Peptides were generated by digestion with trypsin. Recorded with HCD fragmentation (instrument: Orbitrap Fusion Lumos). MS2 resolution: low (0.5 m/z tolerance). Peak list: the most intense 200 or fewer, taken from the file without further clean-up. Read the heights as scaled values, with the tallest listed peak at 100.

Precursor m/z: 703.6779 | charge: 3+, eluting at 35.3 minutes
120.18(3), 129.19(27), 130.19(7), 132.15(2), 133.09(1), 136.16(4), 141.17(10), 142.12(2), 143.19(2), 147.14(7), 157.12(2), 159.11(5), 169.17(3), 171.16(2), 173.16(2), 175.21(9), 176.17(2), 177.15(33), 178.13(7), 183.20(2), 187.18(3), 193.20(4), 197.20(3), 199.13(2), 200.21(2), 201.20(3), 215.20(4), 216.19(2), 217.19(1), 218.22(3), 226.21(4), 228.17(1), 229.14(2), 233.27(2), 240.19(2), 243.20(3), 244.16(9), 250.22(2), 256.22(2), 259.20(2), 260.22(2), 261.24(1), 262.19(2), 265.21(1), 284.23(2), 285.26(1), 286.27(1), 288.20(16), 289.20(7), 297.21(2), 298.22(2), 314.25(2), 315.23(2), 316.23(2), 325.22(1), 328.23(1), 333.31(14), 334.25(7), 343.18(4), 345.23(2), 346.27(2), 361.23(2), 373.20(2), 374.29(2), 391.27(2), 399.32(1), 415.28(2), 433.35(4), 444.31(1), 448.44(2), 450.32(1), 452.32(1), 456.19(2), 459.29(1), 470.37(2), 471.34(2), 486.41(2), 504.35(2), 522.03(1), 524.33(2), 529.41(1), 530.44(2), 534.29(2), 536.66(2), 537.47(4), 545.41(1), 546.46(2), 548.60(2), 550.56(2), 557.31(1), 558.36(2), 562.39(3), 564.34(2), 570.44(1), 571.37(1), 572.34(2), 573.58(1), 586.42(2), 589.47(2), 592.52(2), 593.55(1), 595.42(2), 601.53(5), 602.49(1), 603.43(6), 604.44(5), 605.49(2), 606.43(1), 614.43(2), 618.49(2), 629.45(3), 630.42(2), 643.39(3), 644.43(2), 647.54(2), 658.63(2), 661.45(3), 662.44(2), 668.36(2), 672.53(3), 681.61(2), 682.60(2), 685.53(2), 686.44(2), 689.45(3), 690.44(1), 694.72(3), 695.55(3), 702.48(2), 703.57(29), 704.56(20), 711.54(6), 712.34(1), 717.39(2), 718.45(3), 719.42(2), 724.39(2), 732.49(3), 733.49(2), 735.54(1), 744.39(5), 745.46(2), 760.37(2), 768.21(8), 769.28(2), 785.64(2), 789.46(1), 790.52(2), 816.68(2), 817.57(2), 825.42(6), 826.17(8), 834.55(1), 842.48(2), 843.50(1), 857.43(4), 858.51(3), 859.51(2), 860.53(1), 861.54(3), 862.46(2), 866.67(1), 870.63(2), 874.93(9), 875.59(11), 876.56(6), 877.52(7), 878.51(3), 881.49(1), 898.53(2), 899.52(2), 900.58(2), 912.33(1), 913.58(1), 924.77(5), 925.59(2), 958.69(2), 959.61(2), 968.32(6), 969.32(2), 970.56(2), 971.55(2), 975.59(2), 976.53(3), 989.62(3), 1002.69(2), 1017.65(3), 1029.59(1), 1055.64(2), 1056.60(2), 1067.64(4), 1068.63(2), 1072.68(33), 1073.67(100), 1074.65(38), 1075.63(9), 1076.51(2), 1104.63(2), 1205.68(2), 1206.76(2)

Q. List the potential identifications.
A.
- SSSVVDLSETDKEAVESQAK (confidence 99%)

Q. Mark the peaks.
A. 129.19: y1-18 | 288.20: b6^2 | 333.31: a4 | 874.93: y16^2 | 175.21: b2 | 244.16: b3-18 | 433.35: y4 | 861.54: y8 | 562.39: y5 | 989.62: y9 | 661.45: y6 | 218.22: y2 | 732.49: y7 | 262.19: b3 | 1104.63: y10 | 1205.68: y11 | 1206.76: y11 iso1 | 862.46: y8 iso1

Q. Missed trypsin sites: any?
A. The count is 1, after K12.